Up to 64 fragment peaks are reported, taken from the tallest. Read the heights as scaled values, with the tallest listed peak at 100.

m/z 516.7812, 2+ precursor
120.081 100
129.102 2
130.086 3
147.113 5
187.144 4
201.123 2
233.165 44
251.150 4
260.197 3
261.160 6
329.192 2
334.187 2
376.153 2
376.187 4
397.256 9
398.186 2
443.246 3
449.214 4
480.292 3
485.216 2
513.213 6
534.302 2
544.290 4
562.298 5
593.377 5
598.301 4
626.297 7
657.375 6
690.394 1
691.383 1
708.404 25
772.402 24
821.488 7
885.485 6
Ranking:
- FLDLM(ox)HLK	high, 99%
Modifications: oxidation on M5
Formula: C48H77N11O12S
Calculated mass: 1031.5474 Da
Explained intensity: 89%
Cleavages seen: 7 of 7
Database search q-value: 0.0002
Species: Homo sapiens
Specificity: one end was not made by the enzyme
Stretches of unproven order: none
Peak identities: 120.08 = imm F; 129.10 = y1-H2O; 130.09 = y1-NH3; 147.11 = y1; 233.17 = a2; 251.15 = internal HL; 260.20 = y2; 261.16 = b2; 329.19 = y5++; 376.15 = internal DLM(ox); 376.19 = b3; 397.26 = y3; 398.19 = internal LM(ox)H; 443.25 = y7++; 480.29 = y4-CH4SO; 513.21 = internal DLM(ox)H; 544.29 = y4; 593.38 = y5-CH4SO; 657.38 = y5; 708.40 = y6-CH4SO; 772.40 = y6; 821.49 = y7-CH4SO; 885.49 = y7

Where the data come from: Taxon: Homo sapiens. Sample details: strain: MDA-MB-231; material: cell lysate; extract: RNA pull-down with biotinylated antisense probe, on-bead tryptic digest. The enzyme used for digestion was trypsin. Instrument = Orbitrap Exploris 480; fragmentation = HCD.